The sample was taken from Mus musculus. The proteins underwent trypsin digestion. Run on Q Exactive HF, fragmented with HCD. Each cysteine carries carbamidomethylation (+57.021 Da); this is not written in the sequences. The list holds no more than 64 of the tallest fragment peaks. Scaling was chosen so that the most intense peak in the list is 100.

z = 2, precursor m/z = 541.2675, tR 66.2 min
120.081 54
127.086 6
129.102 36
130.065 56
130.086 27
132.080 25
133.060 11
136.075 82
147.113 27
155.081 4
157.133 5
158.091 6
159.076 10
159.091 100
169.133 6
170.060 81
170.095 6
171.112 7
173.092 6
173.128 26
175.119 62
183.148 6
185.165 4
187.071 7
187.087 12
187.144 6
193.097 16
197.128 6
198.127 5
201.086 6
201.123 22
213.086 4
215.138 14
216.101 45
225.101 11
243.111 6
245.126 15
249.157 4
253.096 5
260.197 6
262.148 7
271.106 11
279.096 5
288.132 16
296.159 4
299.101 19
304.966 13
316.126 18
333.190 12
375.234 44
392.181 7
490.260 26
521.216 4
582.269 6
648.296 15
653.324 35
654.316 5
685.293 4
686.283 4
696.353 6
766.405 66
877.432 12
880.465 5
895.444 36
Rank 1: WELYDISR
Estimated probability: 0.99
PTMs: none; Elemental formula: C50H72N12O15; Precursor error: -3.3 ppm; Bond coverage: 7 of 7; Protein: N-sulfoglucosamine sulfohydrolase (Sgsh, Q9JHK6); Order taken from the database: none
Marked peaks: 136.08 is Imm-Y, 158.09 is y1-NH3, 159.09 is Imm-W, 173.13 is internal IS-CO, 175.12 is y1, 201.12 is internal IS, 245.13 is y2-NH3, 262.15 is y2, 279.10 is internal YD, 288.13 is a2, 316.13 is b2, 375.23 is y3, 392.18 is internal LYD, 490.26 is y4, 653.32 is y5, 766.41 is y6, 877.43 is y7-H2O, 895.44 is y7